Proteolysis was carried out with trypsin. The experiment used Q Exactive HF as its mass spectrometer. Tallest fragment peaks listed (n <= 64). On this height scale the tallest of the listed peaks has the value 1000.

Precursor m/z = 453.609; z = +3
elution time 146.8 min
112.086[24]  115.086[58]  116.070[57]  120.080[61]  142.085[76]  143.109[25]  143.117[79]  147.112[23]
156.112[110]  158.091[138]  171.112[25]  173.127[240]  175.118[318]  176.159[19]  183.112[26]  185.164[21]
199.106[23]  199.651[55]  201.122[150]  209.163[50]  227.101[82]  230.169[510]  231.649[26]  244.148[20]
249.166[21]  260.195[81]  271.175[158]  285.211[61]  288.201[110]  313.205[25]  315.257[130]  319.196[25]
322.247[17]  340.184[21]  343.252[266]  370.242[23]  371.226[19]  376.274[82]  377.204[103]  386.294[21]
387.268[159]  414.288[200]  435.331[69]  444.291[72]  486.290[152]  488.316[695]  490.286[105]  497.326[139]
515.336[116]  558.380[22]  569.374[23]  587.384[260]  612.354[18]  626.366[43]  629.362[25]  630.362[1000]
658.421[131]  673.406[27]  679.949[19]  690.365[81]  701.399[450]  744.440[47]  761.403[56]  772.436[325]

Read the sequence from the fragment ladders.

Precursor m/z 453.609, charge 3+, neutral mass 1357.805 Da.

y series, C-terminal residue first, counted from water plus a proton (19.018):
y1 175.118: +156.100 = R
y2 288.201: +113.083 = L/I
y3 387.268: +99.067 = V
y4 488.316: +101.048 = T
y5 587.384: +99.068 = V
y6 658.421: +71.037 = A
End of the y ladder to MH+: 700.39 = a gap, left open

b ladder, starting at 1.007 for a proton, read from the N-terminus:
b1 343.252: +342.245 = L/I with the terminal +229.16
b2 414.288: +71.036 = A
b3 515.336: +101.048 = T
b4 630.362: +115.026 = tentatively D
b5 701.399: +71.037 = A
b6 772.436: +71.037 = A

These steps get as far as [+229.1629]-LAT[115.026 Da]AAVTVLR, leaving the gaps open. Read L as L or I.

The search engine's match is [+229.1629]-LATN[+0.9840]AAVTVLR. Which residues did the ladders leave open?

N[+0.9840] weighs 115.027, for the gap of 115.026.
The whole peptide comes to 1357.813 Da, against 1357.805 measured.

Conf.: 99%
Labelled peaks:
m/z 112.086: imm. R-NH3
m/z 143.117: int(AV-CO)
m/z 158.091: y1-NH3
m/z 171.112: int(AV)
m/z 173.127: int(VT-CO)
m/z 175.118: y1
m/z 183.112: int(VT-H2O)
m/z 201.122: int(VT)
m/z 230.169: cleaved tag
m/z 271.175: y2-NH3
m/z 288.201: y2
m/z 315.257: a1
m/z 343.252: b1
m/z 370.242: y3-NH3
m/z 371.226: int(AVTV)
m/z 386.294: a2
m/z 387.268: y3
m/z 414.288: b2
m/z 488.316: y4
m/z 497.326: b3-H2O
m/z 515.336: b3
m/z 569.374: y5-H2O
m/z 587.384: y5
m/z 612.354: b4-H2O
m/z 630.362: b4
m/z 658.421: y6
m/z 673.406: a5
m/z 701.399: b5
m/z 744.440: a6
m/z 772.436: b6